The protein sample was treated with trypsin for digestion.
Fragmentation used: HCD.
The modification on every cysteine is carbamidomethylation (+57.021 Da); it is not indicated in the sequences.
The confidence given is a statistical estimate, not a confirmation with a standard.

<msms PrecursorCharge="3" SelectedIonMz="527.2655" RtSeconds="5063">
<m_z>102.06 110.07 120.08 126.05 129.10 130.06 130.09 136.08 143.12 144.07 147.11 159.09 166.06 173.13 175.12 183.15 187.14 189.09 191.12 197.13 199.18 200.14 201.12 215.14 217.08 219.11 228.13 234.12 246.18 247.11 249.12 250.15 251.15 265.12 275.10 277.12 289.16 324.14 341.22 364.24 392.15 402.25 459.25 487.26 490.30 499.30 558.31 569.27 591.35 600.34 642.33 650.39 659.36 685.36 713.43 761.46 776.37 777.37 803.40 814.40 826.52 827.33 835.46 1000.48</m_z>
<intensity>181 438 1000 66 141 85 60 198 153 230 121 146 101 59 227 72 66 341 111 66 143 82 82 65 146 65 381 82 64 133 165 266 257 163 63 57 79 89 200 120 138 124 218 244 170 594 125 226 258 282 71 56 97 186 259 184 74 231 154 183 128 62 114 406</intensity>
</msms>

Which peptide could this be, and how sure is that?
DTIIHWEGEPINR (0.99)

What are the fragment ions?
102.06 imm E, 110.07 imm H, 159.09 imm W, 175.12 y1, 189.09 a2, 217.08 b2, 250.15 y4^2, 289.16 y2, 364.24 int(IIH), 402.25 y3, 499.30 y4, 569.27 y9^2, 685.36 y6, 814.40 y7, 1000.48 y8

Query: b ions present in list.
b2.

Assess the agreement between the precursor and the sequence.
The calculated value is m/z 527.2670, and the resulting error is -2.8 ppm.

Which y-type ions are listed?
y1, y2, y3, y4, y6, y7, y8 and y9.

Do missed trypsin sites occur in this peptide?
None were missed.